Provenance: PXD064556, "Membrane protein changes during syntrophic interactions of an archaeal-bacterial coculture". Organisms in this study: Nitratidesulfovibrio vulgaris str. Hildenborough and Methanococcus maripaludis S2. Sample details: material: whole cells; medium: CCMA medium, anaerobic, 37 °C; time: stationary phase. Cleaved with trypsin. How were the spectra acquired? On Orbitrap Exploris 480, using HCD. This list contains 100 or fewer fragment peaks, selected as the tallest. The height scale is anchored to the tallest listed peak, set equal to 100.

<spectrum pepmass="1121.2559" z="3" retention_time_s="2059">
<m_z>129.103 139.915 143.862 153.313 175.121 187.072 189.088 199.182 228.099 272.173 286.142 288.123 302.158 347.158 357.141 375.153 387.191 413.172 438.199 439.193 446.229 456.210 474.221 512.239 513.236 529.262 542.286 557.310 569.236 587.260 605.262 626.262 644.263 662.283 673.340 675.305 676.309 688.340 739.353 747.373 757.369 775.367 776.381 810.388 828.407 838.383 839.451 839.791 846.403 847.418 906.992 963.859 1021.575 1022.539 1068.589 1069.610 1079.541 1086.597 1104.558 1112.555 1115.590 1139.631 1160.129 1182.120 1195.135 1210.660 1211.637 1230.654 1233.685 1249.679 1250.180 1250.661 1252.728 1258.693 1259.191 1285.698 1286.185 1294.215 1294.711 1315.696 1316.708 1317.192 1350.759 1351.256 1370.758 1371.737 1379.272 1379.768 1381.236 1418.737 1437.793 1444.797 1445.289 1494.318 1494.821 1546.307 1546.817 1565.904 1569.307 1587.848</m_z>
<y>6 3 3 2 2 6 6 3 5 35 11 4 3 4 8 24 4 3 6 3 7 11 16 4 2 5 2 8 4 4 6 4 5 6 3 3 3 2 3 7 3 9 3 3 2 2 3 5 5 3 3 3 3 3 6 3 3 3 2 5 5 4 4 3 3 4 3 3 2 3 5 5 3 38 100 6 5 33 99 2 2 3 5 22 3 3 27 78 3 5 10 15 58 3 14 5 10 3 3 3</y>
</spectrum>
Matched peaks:
375.153,b4
474.221,b5
456.210,b5-H2O
1437.793,y14
775.367,b8
357.141,b4-H2O
557.310,y5
446.229,a5
747.373,a8
662.283,b7
1068.589,y10
605.262,b6
129.103,y1-H2O
189.088,b2
228.099,b3-H2O
846.403,b9
1115.590,prec-NH3+++
644.263,b7-H2O
1250.180,y23-H2O++ iso1
587.260,b6-H2O
347.158,a4
1139.631,y11
1494.318,y28++
757.369,b8-H2O
1565.904,y15
1252.728,y12
1021.575,y19++
1249.679,y23-H2O++
828.407,b9-H2O
Sequence: STGEVMGIAPTFEEAYLKGQLAGGQRLPQQGK
Confidence in the match: 90%
Formula: C147H237N41O47S; Intensity explained: 20%; Backbone bonds with an ion: 14 of 31; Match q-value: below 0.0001; Source protein: Carbamoyl phosphate synthase large chain (carB, Q72FQ1); Residues: 917-948; Protein's organism: Nitratidesulfovibrio vulgaris; Observed mass: 3360.746 Da; Residues whose order the peaks leave open: S1-T2, G3-E4, P10-E13, E14-L17, G19-Q20, G23-L27, P28-K32